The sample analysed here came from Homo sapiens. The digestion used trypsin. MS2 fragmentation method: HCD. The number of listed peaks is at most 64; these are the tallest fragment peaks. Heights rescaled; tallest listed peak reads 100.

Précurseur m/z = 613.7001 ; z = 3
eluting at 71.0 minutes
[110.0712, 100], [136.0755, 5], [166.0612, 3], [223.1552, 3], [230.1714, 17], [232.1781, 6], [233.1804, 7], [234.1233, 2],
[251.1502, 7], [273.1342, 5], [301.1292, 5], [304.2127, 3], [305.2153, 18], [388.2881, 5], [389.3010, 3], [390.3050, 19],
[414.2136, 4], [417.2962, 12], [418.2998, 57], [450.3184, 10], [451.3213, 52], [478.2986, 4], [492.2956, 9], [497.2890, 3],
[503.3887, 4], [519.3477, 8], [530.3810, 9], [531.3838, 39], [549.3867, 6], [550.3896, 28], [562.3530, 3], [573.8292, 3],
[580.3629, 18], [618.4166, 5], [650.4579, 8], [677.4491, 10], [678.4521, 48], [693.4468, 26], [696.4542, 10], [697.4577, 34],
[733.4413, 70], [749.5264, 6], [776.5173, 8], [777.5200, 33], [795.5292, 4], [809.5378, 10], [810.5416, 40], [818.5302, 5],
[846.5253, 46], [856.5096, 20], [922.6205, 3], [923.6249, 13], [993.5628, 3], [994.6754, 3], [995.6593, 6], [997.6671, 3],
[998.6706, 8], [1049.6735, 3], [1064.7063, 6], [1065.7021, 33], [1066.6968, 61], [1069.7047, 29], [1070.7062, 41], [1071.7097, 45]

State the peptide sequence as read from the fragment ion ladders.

For the precursor at m/z 613.7001 in charge state 3+, the neutral mass is 1838.078 Da.

Starting from water plus a proton (19.018), the y series reads from the C-terminus:
y1 451.3213: +432.3035 = K(+304.21)
y2 580.3629: +129.0416 = E
y3 693.4468: +113.0839 = L/I
y4 856.5096: +163.0628 = Y
y5 993.5628: +137.0532 = H
From the final y ion to the full peptide (MH+): 845.52 = an unresolved gap

b ions read from the N-terminal end; the starting point is a proton (1.007):
b1 418.2998: +417.2925 = L/I with the terminal +304.21
b2 519.3477: +101.0479 = T
b3 618.4166: +99.0689 = V
b4 733.4413: +115.0247 = D
b5 846.5253: +113.0840 = L/I

Sequence matched: (+304.21)-LTVDLHYLEK(+304.21) (theoretical mass 1838.080 Da). Note that the steps do not separate L from I.

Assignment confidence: 99%
Fragment annotation: 451.3213 (y1) | 580.3629 (y2) | 693.4468 (y3) | 856.5096 (y4) | 993.5628 (y5) | 497.2890 (y5 2+) | 418.2998 (b1) | 519.3477 (b2) | 618.4166 (b3) | 733.4413 (b4) | 846.5253 (b5) | 492.2956 (b6 2+) | 573.8292 (b7 2+) | 562.3530 (y2-H2O) | 390.3050 (a1) | 818.5302 (a5) | 223.1552 (LH-CO internal) | 251.1502 (LH internal) | 273.1342 (HY-CO internal) | 301.1292 (HY internal) | 414.2136 (LHY internal) | 110.0712 (imm. H) | 136.0755 (imm. Y) | 305.2153 (intact tag)